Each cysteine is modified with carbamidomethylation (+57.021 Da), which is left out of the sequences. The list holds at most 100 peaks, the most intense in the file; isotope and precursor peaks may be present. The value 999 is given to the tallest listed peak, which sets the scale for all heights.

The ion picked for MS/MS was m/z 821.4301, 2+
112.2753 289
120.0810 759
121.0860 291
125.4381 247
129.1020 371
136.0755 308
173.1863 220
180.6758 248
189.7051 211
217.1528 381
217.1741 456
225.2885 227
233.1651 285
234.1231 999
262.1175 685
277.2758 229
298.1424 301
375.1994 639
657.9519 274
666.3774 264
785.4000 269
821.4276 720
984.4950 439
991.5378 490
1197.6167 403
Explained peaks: Imm-F = 120.0810; y1-18 = 129.1020; Imm-Y = 136.0755; a2 = 234.1231; b2 = 262.1175; b3 = 375.1994; y5 = 666.3774; parent(2+) = 821.4276; y8 = 991.5378
Shortlist: {"NFLFEPIDLYDKK": "fairly high, 90%"}
PTMs: none | Monoisotopic mass: 1640.8450 Da | Error: +0.4 ppm | Explained intensity: 52% | Bonds covered: 4 of 12 | Protein: Calponin-homology (CH) domain-containing protein (H312_03170, A0A059EWM5) | Protein positions: 115-127 | Neutral mass: 1640.846 Da | Residues the ladder does not order: N1-F2, F4-E5, P6-D8, L9-K13

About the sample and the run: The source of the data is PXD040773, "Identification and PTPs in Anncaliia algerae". The origin of the sample is Anncaliia algerae. Recorded for this sample: material: purified polar tubes from germinated spores; extract: total extract: 2.5% SDS with 100 mM DTT. The sample was digested using trypsin. Acquisition details: instrument Q Exactive HF, fragmentation HCD.